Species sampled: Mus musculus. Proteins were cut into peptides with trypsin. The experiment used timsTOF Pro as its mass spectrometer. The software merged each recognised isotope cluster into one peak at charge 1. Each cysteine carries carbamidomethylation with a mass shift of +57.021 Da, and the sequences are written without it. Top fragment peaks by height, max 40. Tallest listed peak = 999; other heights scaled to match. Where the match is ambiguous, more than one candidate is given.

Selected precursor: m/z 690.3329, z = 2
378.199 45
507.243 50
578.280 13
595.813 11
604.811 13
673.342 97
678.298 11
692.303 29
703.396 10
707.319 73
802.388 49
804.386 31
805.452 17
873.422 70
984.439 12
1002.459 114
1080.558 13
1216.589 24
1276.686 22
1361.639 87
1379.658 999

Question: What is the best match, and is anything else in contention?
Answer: YK[+86.0368]EAEPLCQR (90%)

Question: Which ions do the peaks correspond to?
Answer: 1379.658 = p, 1002.459 = y8, 673.342 = y5, 707.319 = b5, 873.422 = y7, 507.243 = b3, 802.388 = y6, 378.199 = b2, 804.386 = b6, 1216.589 = y9, 578.280 = b4, 984.439 = y8-H2O

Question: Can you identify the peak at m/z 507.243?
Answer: m/z 507.243 represents b3, namely the first 3 residues (YKE), charge 1+.

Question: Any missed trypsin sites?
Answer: Zero.